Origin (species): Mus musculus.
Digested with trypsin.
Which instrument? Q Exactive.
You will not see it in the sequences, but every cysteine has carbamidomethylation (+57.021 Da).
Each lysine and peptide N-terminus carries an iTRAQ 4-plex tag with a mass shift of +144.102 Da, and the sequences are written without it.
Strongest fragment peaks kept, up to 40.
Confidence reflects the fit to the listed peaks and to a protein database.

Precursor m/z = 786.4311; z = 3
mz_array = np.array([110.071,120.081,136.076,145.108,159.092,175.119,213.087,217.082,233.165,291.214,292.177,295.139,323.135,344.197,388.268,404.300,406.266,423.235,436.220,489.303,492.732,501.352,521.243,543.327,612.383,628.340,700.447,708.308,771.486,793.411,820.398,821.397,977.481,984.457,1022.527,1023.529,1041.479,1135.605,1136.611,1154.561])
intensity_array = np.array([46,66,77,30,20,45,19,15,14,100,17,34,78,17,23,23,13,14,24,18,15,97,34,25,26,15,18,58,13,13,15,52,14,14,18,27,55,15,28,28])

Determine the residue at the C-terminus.
Lysine, K.

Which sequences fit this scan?
M(+15.99)GGSSGALYGLFLTAAAQPLK, 0.99

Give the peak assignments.
y1 = 291.214; y3 = 501.352; immonium Y = 136.076; immonium F = 120.081; b7 = 708.308; b10 = 1041.479; b8 = 821.397; intact tag = 145.108; b11 = 1154.561; y4-NH3 = 612.383; y2 = 404.300; y5 = 700.447; b9 = 984.457; b10-CH4SO = 977.481; y6 = 771.486

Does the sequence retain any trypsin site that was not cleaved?
No.